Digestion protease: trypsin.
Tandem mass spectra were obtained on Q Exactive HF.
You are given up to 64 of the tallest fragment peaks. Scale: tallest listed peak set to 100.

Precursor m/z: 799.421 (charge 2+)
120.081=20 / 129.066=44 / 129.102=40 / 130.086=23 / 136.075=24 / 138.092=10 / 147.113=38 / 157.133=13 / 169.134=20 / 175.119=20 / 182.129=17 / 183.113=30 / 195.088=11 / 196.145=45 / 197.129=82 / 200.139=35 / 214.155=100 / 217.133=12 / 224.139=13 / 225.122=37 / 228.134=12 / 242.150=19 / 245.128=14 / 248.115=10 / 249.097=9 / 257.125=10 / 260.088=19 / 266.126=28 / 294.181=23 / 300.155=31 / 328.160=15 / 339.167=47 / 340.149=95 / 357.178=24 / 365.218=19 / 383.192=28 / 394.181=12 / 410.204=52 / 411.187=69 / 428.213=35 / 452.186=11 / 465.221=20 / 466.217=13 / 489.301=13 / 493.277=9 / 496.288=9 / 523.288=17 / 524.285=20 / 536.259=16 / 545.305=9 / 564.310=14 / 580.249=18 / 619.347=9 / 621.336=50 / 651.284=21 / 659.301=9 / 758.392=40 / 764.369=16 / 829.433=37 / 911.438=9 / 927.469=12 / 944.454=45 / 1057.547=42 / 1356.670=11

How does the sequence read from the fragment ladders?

The 2+ precursor at m/z 799.421 corresponds to a neutral mass of 1596.827 Da.

y series (read from the C-terminus; start 19.018, water plus a proton):
y1 147.113: +128.095 = K
y2 294.181: +147.068 = F
y3 365.218: +71.037 = A
y4 493.277: +128.059 = Q
y5 564.310: +71.033 = A
y6 621.336: +57.026 = G
y7 758.392: +137.056 = H
y8 829.433: +71.041 = A
y9 944.454: +115.021 = tentatively D
y10 1057.547: +113.093 = L/I
What is left from the last y ion to MH+: 540.29 = residues left unassigned

b-ion ladder, read starting at the N-terminus, from a single proton (1.007):
b2 242.150: +241.143 = possibly L/I + Q
b3 357.178: +115.028 = D
b4 428.213: +71.035 = A

Joining the ladders at b 428.213 and y 1057.547: 113.08 = L/I

These singly charged ions give only part of the sequence: [241.143]DALL[115.021]AHGAQAFK. Read L as L or I.

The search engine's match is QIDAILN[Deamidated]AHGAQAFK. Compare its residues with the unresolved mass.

QI accounts for the 241.143 gap (calc. 241.143).
N[Deamidated] accounts for the 115.021 gap (calc. 115.027).
Its calculated mass is 1596.826 Da, and the precursor gives 1596.827.

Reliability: high
Annotation: 120.08: imm. F | 129.07: GA internal | 129.10: y1-H2O | 130.09: y1-NH3 | 147.11: y1 | 195.09: HG internal | 214.16: a2 | 224.14: b2-H2O | 225.12: b2-NH3 | 242.15: b2 | 257.13: GAQ internal | 266.13: AHG internal | 294.18: y2 | 300.16: IDA internal | 328.16: GAQA internal | 339.17: b3-H2O | 340.15: b3-NH3 | 357.18: b3 | 365.22: y3 | 394.18: HGAQ internal | 410.20: b4-H2O | 411.19: b4-NH3 | 428.21: b4 | 493.28: y4 | 523.29: b5-H2O | 564.31: y5 | 621.34: y6 | 758.39: y7 | 829.43: y8 | 944.45: y9 | 1057.55: y10